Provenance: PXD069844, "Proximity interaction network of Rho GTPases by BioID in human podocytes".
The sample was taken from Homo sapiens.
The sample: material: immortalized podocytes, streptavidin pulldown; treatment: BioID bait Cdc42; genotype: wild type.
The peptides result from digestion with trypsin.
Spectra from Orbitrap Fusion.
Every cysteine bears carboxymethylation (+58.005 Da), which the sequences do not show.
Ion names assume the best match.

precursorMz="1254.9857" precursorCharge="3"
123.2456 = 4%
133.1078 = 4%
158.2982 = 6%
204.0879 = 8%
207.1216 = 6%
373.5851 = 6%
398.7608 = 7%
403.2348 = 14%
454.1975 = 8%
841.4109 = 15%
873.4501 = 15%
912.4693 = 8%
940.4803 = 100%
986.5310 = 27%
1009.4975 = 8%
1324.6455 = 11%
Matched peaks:
403.2348 → y4
873.4501 → y8
986.5310 → y9
841.4109 → b7
940.4803 → b8
1324.6455 → b12
1009.4975 → b20-H2O^2
Sequence: (fo)-VVEREEAVPEASPVTQAGASVITVETVIQENVGAQK (outside chance, 35%); else something else (favoured, 65%)
Precursor neutral mass: 3761.935 Da